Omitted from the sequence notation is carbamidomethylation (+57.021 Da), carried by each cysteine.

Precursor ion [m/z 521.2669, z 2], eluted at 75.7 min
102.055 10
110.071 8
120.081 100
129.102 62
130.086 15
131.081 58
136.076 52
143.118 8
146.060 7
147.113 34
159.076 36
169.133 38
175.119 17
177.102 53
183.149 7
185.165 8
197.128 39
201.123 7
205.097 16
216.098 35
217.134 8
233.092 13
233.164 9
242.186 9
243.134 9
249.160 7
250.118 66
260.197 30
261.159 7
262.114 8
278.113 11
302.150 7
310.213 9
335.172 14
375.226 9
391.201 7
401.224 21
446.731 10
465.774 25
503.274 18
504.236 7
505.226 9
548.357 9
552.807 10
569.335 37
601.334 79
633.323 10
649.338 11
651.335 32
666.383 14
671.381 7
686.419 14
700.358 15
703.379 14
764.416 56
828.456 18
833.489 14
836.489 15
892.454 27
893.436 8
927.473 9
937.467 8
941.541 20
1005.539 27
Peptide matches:
* NYLEFDLK, near certain, 99%
PTMs: none
Elemental formula: C49H72N10O15
Calculated mass: 1040.5179 Da
Precursor mass error: +1.3 ppm
Matched intensity: 38%
Backbone bonds with an ion: 6 of 7
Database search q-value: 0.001
Observed mass: 1040.519 Da
Residues the ladder does not order: E4-F5
Peaks accounted for:
102.055,imm(E)
120.081,imm(F)
129.102,y1-H2O
130.086,y1-NH3
136.076,imm(Y)
147.113,y1
242.186,y2-H2O
250.118,a2
260.197,y2
278.113,b2
375.226,y3
391.201,b3
505.226,int LEFD
633.323,y5-H2O
651.335,y5
764.416,y6
927.473,y7
Apparently also in the isolation window: SAGFPVIKDLM(ox)VDR, 3+, precursor 521.94. Ions: b2 159.076, y1 175.119, b3 216.098, y5 649.338, y7 892.454, y8 1005.539

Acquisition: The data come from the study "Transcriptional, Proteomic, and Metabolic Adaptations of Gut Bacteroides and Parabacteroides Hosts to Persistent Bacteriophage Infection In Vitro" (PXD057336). The digestion used trypsin. Which instrument and fragmentation? Orbitrap Exploris 480 and HCD.